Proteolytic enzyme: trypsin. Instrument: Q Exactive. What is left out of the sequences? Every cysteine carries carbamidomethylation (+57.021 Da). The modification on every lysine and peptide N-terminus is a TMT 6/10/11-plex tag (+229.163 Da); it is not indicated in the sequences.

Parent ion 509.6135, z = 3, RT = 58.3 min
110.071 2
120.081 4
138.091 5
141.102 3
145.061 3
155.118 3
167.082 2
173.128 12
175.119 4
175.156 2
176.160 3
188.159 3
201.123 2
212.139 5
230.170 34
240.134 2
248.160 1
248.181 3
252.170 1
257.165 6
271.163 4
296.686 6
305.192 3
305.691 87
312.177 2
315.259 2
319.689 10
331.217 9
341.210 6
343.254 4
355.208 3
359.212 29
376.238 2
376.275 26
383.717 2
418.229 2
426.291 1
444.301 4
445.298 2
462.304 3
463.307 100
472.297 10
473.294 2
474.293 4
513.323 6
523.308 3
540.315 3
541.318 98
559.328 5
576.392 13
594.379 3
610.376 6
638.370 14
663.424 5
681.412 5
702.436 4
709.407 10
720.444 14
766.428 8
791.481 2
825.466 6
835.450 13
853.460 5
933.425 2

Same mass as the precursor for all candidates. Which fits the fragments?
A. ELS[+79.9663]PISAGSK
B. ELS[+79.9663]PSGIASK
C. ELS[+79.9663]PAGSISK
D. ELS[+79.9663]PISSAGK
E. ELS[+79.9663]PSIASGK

Option C, ELS[+79.9663]PAGSISK.

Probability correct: 99%
Peak annotations: 463.307 -> y2 | 541.318 -> b3-H3PO4 | 230.170 -> intact tag | 359.212 -> b1 | 376.275 -> y1 | 720.444 -> y5 | 638.370 -> b4-H3PO4 | 576.392 -> y3 | 173.128 -> SI-CO internal | 472.297 -> b2 | 709.407 -> b5-H3PO4 | 331.217 -> a1 | 766.428 -> b6-H3PO4 | 853.460 -> b7-H3PO4 | 663.424 -> y4 | 444.301 -> a2 | 702.436 -> y5-H2O | 145.061 -> GS internal | 201.123 -> SI internal | 791.481 -> y6 | 933.425 -> b7-H2O | 445.298 -> y2-H2O